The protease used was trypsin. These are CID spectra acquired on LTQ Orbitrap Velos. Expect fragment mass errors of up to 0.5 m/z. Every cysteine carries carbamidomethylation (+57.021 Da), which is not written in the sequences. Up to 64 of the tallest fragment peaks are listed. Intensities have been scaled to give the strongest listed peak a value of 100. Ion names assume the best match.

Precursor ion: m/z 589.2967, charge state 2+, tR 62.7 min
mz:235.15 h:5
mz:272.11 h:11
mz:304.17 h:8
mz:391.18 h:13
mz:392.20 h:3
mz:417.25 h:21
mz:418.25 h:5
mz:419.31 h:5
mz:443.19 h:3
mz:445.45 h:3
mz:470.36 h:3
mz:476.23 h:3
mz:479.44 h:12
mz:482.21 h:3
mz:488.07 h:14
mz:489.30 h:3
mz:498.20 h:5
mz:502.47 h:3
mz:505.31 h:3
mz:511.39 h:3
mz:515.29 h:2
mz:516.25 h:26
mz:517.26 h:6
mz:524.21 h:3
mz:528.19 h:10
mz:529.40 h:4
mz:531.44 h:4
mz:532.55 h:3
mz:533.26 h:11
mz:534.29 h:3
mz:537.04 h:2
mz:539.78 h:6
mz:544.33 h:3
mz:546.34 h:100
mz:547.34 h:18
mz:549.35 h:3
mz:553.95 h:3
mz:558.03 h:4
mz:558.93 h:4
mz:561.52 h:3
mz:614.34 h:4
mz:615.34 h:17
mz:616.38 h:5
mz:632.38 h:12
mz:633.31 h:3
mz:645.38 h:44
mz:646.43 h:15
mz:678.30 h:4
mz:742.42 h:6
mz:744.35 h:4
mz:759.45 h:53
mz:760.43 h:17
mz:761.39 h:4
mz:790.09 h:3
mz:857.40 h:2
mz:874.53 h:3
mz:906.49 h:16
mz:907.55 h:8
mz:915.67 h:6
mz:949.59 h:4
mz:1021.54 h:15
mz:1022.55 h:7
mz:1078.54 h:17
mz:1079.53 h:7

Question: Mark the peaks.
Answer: b3 272.11, y2 304.17, a4 391.18, y3 417.25, y3 M+1 418.25, a5 505.31, b5-H2O 515.29, b5-NH3 516.25, b5-NH3 M+1 517.26, b5 533.26, b5 M+1 534.29, y9++ 539.78, y4 546.34, y4 M+1 547.34, b6-H2O 614.34, b6-NH3 615.34, b6-NH3 M+1 616.38, b6 632.38, b6 M+1 633.31, y5 645.38, y5 M+1 646.43, y6-NH3 742.42, b7-NH3 744.35, y6 759.45, y6 M+1 760.43, b7 761.39, b8-NH3 857.40, b8 874.53, y7 906.49, y7 M+1 907.55, y8 1021.54, y8 M+1 1022.55, y9 1078.54, y9 M+1 1079.53

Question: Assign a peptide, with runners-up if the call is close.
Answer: VGDFNVEIER
Estimated probability: 99%
Other possibilities: none in contention